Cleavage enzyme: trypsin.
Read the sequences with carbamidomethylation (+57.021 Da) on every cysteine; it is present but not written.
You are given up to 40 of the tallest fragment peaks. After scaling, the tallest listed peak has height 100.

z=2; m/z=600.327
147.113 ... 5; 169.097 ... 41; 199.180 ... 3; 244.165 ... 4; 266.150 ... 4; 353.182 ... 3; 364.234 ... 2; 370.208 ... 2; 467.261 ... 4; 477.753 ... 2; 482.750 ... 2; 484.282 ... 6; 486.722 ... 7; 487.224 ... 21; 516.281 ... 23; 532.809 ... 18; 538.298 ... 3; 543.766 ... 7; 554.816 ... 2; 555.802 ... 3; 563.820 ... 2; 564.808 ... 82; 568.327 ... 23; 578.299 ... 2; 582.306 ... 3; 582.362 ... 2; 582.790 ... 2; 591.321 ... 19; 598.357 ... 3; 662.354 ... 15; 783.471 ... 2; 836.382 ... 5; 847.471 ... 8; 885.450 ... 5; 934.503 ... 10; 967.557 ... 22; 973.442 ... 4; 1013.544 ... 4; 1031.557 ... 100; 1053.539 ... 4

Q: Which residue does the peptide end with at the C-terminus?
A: K (lysine).

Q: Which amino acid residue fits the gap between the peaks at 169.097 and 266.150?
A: The gap comes to 97.053. The residue that fits is proline (P), residue mass 97.053.

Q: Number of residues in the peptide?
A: 12 amino acid residues.

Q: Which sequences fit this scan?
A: {"APPSGKPAM[+15.9949]TVK": 0.99}

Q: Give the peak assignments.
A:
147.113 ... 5 y1; 169.097 ... 41 b2; 199.180 ... 3 ?; 244.165 ... 4 ?; 266.150 ... 4 b3; 353.182 ... 3 b4; 364.234 ... 2 ?; 370.208 ... 2 int PSGK; 467.261 ... 4 int PPSGK; 477.753 ... 2 ?; 482.750 ... 2 ?; 484.282 ... 6 y10-CH4SO²⁺; 486.722 ... 7 ?; 487.224 ... 21 ?; 516.281 ... 23 y10²⁺; 532.809 ... 18 y11-CH4SO²⁺; 538.298 ... 3 b6; 543.766 ... 7 ?; 554.816 ... 2 ?; 555.802 ... 3 y11-H2O²⁺; 563.820 ... 2 ?; 564.808 ... 82 y11²⁺; 568.327 ... 23 precursor-CH4SO²⁺; 578.299 ... 2 ?; 582.306 ... 3 ?; 582.362 ... 2 ?; 582.790 ... 2 ?; 591.321 ... 19 precursor-H2O²⁺; 598.357 ... 3 y6-CH4SO; 662.354 ... 15 y6; 783.471 ... 2 y8-CH4SO; 836.382 ... 5 ?; 847.471 ... 8 y8; 885.450 ... 5 ?; 934.503 ... 10 y9; 967.557 ... 22 y10-CH4SO; 973.442 ... 4 ?; 1013.544 ... 4 y10-H2O; 1031.557 ... 100 y10; 1053.539 ... 4 b11

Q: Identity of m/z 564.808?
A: At m/z 564.808 the ion is y11²⁺, which denotes the last 11 residues (PPSGKPAMTVK), charge 2+.